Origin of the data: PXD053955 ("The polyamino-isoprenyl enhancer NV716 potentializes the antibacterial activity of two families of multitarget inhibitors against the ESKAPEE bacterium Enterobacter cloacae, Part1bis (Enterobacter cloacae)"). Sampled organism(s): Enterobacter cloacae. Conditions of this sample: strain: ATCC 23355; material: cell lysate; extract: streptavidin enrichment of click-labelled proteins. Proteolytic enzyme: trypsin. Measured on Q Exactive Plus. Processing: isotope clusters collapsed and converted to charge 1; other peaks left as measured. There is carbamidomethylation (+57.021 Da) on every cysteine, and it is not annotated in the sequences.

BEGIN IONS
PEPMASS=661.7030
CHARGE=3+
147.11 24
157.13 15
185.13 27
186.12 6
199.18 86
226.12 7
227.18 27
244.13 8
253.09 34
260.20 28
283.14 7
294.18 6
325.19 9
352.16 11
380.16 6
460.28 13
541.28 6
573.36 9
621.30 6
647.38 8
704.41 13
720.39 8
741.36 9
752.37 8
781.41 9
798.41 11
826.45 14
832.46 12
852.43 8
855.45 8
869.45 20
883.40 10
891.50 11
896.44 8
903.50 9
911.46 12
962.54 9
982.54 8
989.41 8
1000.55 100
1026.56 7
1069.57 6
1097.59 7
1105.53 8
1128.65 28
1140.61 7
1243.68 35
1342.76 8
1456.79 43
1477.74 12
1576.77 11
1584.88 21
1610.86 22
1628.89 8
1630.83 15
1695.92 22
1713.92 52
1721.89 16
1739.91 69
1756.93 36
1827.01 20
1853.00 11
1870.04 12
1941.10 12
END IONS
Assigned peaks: 147.11 [y1+], 260.20 [y2+], 460.28 [y4+], 573.36 [y5+], 704.41 [y6+], 832.46 [y7+], 903.50 [y8+], 1000.55 [y9+], 1128.65 [y10+], 1243.68 [y11+], 1456.79 [y13+], 1756.93 [y15+], 227.18 [b2+], 982.54 [y9-H2O+], 720.39 [y13-NH3++], 1610.86 [y14-NH3+], 1739.91 [y15-NH3+], 1853.00 [y16-NH3+], 199.18 [a2+], 157.13 [int(LA-CO)], 185.13 [int(LA)], 244.13 [int(DK)], 541.28 [int(PAQML)]
Sequence: IIEK(carb)NVDKPAQMLAELK
Match confidence: 0.90
Modified residues: carbamylation on K4 | Molecular formula: C87H151N23O27S | Calculated mass: 1982.0870 Da | Share of listed intensity explained: 56% | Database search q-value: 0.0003 | Protein: Tryptophan synthase alpha chain (trpA, A0A7H8UG45) | Location: 240-256 | Species: Enterobacter cloacae | Measured neutral mass: 1982.087 Da | Order taken from the database: E3-K4, N5-V6, A14-E15